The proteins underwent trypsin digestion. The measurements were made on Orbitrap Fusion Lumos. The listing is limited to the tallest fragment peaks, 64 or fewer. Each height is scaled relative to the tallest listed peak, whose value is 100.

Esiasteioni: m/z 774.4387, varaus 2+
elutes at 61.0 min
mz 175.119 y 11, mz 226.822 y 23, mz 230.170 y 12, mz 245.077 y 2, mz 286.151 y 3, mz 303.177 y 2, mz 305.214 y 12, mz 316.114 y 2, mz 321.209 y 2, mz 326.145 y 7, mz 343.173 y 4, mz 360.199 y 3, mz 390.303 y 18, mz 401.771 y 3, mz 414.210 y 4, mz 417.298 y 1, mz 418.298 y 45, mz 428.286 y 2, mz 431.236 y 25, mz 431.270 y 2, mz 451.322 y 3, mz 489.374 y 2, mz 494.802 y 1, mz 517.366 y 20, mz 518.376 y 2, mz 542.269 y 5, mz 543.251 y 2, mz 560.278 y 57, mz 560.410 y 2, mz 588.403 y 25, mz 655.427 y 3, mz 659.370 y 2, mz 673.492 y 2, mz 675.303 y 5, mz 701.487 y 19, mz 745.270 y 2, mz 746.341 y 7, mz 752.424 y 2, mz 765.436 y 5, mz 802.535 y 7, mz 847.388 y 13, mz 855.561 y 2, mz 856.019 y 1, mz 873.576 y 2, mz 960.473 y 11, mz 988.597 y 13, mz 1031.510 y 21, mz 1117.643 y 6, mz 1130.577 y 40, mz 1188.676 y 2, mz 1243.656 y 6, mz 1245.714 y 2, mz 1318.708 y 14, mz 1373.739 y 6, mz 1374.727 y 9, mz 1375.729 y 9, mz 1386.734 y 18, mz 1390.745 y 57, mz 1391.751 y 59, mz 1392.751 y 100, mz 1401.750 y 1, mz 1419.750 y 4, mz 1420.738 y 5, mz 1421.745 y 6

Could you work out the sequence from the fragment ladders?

The precursor sits at m/z 774.4387 with charge 2+, so the neutral mass is 1546.863 Da.

y ladder (C-terminus first), start = water + proton (19.018):
y1 175.119: +156.101 = R
y2 303.177: +128.058 = Q
y3 360.199: +57.022 = G
y4 431.236: +71.037 = A
y5 560.278: +129.042 = E
y6 675.303: +115.025 = D
y7 746.341: +71.038 = A
y8 847.388: +101.047 = T
y9 960.473: +113.085 = L/I
y10 1031.510: +71.037 = A
y11 1130.577: +99.067 = V
From the last y ion to the intact peptide (MH+): 417.29 = L/I with the terminal +304.21

b series, read from the N-terminus, starting from a proton (1.007):
b1 418.298: +417.291 = L/I with the terminal +304.21
b2 517.366: +99.068 = V
b3 588.403: +71.037 = A
b4 701.487: +113.084 = L/I
b5 802.535: +101.048 = T
b6 873.576: +71.041 = A
b7 988.597: +115.021 = D
b8 1117.643: +129.046 = E
b9 1188.676: +71.033 = A
Last b ion to whole peptide (MH+, less water): 341.18 = an unread stretch

(tmtpro)-IVAITADEAGQR matches; calculated mass 1546.864 Da. Caveat: nothing in these steps tells L from I.

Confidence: 0.99
Ion assignments:
175.119,y1
245.077,int. DE
286.151,y2-NH3
303.177,y2
305.214,tag ion
316.114,int. ADE
343.173,y3-NH3
360.199,y3
390.303,a1
414.210,y4-NH3
418.298,b1
431.236,y4
489.374,a2
517.366,b2
542.269,y5-H2O
543.251,y5-NH3
560.278,y5
560.410,a3
588.403,b3
673.492,a4
675.303,y6
701.487,b4
746.341,y7
765.436,parent-H2O 2+
802.535,b5
847.388,y8
855.561,b6-H2O
873.576,b6
960.473,y9
988.597,b7
1031.510,y10
1117.643,b8
1130.577,y11
1188.676,b9